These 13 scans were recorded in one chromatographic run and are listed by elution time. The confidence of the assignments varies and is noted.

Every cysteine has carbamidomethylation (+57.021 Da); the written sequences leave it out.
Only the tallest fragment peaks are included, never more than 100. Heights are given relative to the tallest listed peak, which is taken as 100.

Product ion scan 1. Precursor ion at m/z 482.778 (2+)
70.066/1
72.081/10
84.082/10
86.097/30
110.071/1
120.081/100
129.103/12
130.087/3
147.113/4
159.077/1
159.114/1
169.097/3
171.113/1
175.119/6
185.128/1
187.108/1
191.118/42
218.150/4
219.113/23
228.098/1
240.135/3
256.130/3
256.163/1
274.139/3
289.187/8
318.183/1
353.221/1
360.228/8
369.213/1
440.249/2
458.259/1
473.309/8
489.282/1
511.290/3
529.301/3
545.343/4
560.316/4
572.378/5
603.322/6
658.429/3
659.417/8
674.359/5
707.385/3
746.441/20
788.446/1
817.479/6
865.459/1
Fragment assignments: 120.08 [imm. F] | 191.12 [a2] | 86.10 [imm. L/I] | 219.11 [b2] | 746.44 [y8] | 129.10 [y1-H2O] | 72.08 [imm. V] | 84.08 [imm. K-NH3] | 360.23 [y4] | 289.19 [y3] | 473.31 [y5] | 817.48 [y9] | 572.38 [y6] | 147.11 [y1] | 218.15 [y2] | 256.13 [int(SSV-H2O)] | 169.10 [int(SV-H2O)] | 274.14 [int(SSV)] | 130.09 [y1-NH3] | 159.11 [int(SV-CO)] | 159.08 [int(AS)] | 185.13 [int(LA)] | 187.11 [int(SV)]
Candidate: FASSVLAAAK (prob. 99%)

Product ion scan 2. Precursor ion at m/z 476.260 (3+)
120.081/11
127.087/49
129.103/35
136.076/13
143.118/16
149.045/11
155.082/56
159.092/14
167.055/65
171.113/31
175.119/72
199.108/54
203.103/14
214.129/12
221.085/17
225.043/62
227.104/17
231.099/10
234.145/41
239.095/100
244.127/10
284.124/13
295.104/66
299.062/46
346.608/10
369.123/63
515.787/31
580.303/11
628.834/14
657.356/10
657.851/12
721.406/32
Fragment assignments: 175.12 [y1] | 171.11 [b2] | 515.79 [y9++] | 143.12 [a2] | 628.83 [y11++] | 580.30 [y10++]
Candidate: IGPEGVATELRER (prob. 90%)

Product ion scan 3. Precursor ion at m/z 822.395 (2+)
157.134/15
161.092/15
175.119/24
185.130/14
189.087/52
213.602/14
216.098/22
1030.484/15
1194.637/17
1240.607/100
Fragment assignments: 1240.61 [y10] | 189.09 [b2] | 216.10 [int(SQ)] | 1030.48 [y8] | 161.09 [a2]
Candidate: TSSQPLYFESIDEK (prob. 60%)

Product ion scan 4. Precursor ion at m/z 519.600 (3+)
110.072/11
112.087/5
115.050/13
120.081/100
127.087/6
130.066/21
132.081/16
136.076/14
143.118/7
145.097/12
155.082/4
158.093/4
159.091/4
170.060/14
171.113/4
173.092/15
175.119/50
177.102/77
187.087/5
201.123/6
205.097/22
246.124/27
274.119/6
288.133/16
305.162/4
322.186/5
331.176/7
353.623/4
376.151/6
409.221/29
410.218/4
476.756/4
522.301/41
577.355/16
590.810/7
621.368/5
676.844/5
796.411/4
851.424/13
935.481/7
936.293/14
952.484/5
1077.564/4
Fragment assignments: 120.08 [imm. F] | 177.10 [a2] | 175.12 [y1] | 205.10 [b2] | 577.36 [y4] | 288.13 [b3-H2O] | 173.09 [int(TA)] | 136.08 [imm. Y] | 145.10 [int(TA-CO)] | 935.48 [y7-NH3] | 143.12 [int(AV-CO)] | 590.81 [y9++] | 376.15 [int(PYD)] | 187.09 [b2-H2O] | 112.09 [imm. R-NH3] | 676.84 [y11++] | 952.48 [y7] | 155.08 [int(TA-H2O)] | 158.09 [y1-NH3] | 476.76 [y7++] | 171.11 [int(AV)]
Candidate: GFTAVEPYDFVRR (prob. 90%)

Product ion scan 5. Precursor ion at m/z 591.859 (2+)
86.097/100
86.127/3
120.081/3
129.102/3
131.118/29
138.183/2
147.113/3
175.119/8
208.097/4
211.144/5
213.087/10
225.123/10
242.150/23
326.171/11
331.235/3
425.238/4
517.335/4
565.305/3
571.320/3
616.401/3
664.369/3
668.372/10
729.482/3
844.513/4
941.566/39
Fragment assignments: 86.10 [imm. L/I] | 941.57 [y9] | 242.15 [b2] | 326.17 [int(PDL)] | 225.12 [b2-NH3] | 213.09 [int(PD)] | 517.34 [y5] | 425.24 [int(PDLV)] | 844.51 [y8] | 129.10 [y1-H2O] | 147.11 [y1] | 616.40 [y6] | 729.48 [y7] | 331.24 [y3]
Candidate: IQPDLVSVAIK (prob. 99%)

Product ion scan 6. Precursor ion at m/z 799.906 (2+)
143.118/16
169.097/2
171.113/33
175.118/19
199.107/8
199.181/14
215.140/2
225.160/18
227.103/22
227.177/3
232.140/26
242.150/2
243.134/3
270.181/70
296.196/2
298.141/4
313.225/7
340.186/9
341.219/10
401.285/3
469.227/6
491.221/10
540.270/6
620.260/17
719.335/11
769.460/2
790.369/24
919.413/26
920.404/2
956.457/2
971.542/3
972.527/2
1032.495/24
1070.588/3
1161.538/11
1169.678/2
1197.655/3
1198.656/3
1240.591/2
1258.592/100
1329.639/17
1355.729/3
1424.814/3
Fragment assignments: 1258.59 [y12] | 270.18 [b3] | 171.11 [b2] | 919.41 [y9] | 232.14 [y2] | 1032.50 [y10] | 790.37 [y8] | 227.10 [int(PE)] | 175.12 [y1] | 620.26 [y6] | 1329.64 [y13] | 143.12 [a2] | 1161.54 [y11] | 719.34 [y7] | 341.22 [b4] | 491.22 [y5] | 340.19 [int(PEI)] | 199.11 [int(PE-CO)] | 313.23 [a4] | 540.27 [int(PEIEA)] | 469.23 [int(PEIE)] | 298.14 [int(APE)] | 243.13 [int(EI)] | 1240.59 [y12-H2O] | 169.10 [int(AP)] | 215.14 [int(EI-CO)]
Candidate: GLVAPEIEAVESGDGR (prob. 99%)

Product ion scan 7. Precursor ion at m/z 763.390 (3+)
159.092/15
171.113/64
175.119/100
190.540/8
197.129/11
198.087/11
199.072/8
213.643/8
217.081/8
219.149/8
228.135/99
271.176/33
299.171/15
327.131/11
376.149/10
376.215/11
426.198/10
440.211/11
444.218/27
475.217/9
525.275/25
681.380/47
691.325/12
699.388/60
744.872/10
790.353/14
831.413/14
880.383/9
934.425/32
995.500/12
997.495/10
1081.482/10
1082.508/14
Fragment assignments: 175.12 [y1] | 228.14 [b3] | 171.11 [b2] | 699.39 [y6] | 681.38 [y6-H2O] | 271.18 [a4] | 444.22 [y4] | 299.17 [b4] | 995.50 [y18++] | 376.15 [int(PDY)] | 997.50 [y9-NH3] | 744.87 [y13++] | 475.22 [int(PDYV)] | 199.07 [int(SE-H2O)] | 217.08 [int(SE)]
Candidate: AVGASELTAPDYVSIDVRPGDR (prob. 90%)

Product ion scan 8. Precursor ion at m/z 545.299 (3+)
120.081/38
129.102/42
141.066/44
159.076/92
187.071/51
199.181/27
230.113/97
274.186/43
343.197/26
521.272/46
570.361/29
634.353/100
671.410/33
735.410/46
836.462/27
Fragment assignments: 634.35 [y5] | 230.11 [int(TQ)] | 159.08 [a2] | 187.07 [b2] | 521.27 [y4] | 735.41 [y6] | 129.10 [y1-H2O] | 671.41 [y6-CH4SO] | 570.36 [y5-CH4SO] | 836.46 [y7] | 343.20 [int(TQI)]
Candidate: GETQILGVTTLNM(ox)LK (prob. 90%)

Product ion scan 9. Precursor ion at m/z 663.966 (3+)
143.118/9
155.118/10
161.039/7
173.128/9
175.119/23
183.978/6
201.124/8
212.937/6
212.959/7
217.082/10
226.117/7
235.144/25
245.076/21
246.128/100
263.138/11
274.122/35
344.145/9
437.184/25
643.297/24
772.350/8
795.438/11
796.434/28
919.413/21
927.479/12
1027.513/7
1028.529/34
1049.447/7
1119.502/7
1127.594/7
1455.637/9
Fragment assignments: 246.13 [a2] | 274.12 [b2] | 235.14 [int(YV-CO)] | 437.18 [b3] | 643.30 [y5] | 175.12 [y1] | 919.41 [y7] | 263.14 [int(YV)] | 772.35 [y6] | 1119.50 [y9]
Candidate: CLYVFSTAEFEAMHER (prob. 90%)

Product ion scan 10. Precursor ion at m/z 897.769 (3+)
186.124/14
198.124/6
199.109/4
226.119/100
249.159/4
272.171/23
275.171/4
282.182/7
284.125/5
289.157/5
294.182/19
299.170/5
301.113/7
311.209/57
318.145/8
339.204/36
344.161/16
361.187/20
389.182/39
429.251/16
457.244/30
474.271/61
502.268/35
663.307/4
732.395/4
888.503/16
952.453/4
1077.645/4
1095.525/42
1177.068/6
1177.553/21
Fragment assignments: 226.12 [b3] | 474.27 [a5] | 311.21 [a4] | 1095.53 [y19++] | 339.20 [b4] | 502.27 [b5] | 888.50 [y7] | 282.18 [int(PAL)] | 1177.07 [y20++] | 198.12 [a3] | 284.13 [int(PEG)]
Candidate: GPALYPEGITTDESQEDRIAEMIR (prob. 60%)

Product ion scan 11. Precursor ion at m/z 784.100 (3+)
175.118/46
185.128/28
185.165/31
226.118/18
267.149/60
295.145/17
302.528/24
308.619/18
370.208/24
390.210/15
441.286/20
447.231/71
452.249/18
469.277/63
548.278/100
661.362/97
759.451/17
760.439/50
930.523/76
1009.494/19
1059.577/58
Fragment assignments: 548.28 [y6] | 661.36 [y7] | 447.23 [y5] | 469.28 [b5] | 1059.58 [y11] | 175.12 [y1] | 185.13 [b2] | 370.21 [b4] | 226.12 [int(PQ)] | 452.25 [b5-NH3] | 390.21 [y4]
Candidate: ALGQVPQPGATATVEGLVLTGGASR (prob. 90%)

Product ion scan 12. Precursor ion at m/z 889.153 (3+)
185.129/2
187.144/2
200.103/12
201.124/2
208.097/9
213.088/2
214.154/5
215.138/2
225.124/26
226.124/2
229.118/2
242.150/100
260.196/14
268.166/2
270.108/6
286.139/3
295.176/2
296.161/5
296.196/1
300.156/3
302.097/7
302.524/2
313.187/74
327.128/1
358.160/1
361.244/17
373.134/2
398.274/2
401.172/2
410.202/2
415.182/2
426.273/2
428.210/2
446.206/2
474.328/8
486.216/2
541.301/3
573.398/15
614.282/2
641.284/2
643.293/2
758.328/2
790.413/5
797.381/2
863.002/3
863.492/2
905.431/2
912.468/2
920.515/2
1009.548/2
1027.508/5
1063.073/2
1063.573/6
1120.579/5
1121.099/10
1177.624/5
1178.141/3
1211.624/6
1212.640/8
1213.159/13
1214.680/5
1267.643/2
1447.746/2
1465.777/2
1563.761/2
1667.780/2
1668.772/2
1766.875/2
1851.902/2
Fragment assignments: 242.15 [b2] | 313.19 [b3] | 225.12 [b2-NH3] | 361.24 [y3] | 573.40 [y5] | 260.20 [y2] | 200.10 [int(QA)] | 474.33 [y4] | 1212.64 [y23++] | 302.10 [int(DGE)] | 1120.58 [y21++] | 214.15 [a2] | 296.16 [b3-NH3] | 541.30 [b5] | 300.16 [int(ALD)] | 286.14 [int(LDG)] | 863.00 [y16++] | 229.12 [int(LD)] | 920.52 [y17++] | 185.13 [int(AL)] | 398.27 [a4] | 1063.07 [y20++] | 426.27 [b4] | 215.14 [int(LT)] | 415.18 [int(LDGE)] | 187.14 [int(LT-CO)] | 295.18 [b3-H2O] | 201.12 [int(LD-CO)] | 358.16 [int(DLE)]
Candidate: IQALDGEVDLEIRPGVQSGDVLTIK (prob. 90%)

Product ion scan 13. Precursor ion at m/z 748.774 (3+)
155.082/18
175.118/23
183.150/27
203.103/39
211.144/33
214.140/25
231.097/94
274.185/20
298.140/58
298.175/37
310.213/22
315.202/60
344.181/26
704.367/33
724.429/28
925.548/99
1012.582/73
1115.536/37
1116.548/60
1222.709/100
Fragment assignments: 1222.71 [y12] | 925.55 [y9] | 231.10 [b2] | 1012.58 [y10] | 203.10 [a2] | 298.18 [int(PLS)] | 211.14 [int(PL)] | 724.43 [b7] | 183.15 [int(PL-CO)] | 344.18 [b3] | 214.14 [y4-NH3++] | 175.12 [y1] | 310.21 [int(PVL)] | 274.19 [y2]
Candidate: TELAPVLVGAAPLSPADVVAVVR (prob. 90%)

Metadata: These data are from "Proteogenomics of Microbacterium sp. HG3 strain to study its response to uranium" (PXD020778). The sample was prepared from Microbacterium sp. Recorded for this sample: strain: HG3. Peptides were generated by digestion with trypsin. The experiment used Q Exactive HF as its mass spectrometer.